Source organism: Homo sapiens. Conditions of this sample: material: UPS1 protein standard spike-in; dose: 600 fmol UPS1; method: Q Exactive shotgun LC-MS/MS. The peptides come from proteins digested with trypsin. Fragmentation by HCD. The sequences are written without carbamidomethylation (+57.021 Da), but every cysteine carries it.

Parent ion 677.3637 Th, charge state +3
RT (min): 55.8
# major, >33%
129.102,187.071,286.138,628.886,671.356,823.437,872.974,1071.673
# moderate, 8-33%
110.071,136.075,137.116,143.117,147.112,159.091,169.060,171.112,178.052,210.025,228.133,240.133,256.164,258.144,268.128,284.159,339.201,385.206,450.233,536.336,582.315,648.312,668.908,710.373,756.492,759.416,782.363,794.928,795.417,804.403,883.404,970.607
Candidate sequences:
- EGVVGAVEKTKQGVTEAAEK, probability 0.90
Explained intensity: 60%; Backbone bonds with an ion: 8 of 19; Protein match: Gamma-synuclein (SNCG, O76070); Position in protein: 13-32; Order not fixed by the main ion series: E1-G2, V7-Q12, G13-V14, T15-E19
What each peak is: y(1) +K at 147.112; y(6) at 648.312; y(8) +GV at 804.403; y(14)^2 at 759.416; y(15)^2 +A at 794.928; y(16)^2 +G at 823.437; y(17)^2 +V at 872.974; y(17)^3 at 582.315; b(2) +EG at 187.071; b(3) +V at 286.138; b(4) +V at 385.206; y(1)-H2O at 129.102; b(2)-H2O at 169.060; b(3)-H2O at 268.128; a(3) at 258.144; parent-H2O^3 at 671.356; int(AV-CO) at 143.117; int(AV) at 171.112; int(VGA) at 228.133; int(GVV) at 256.164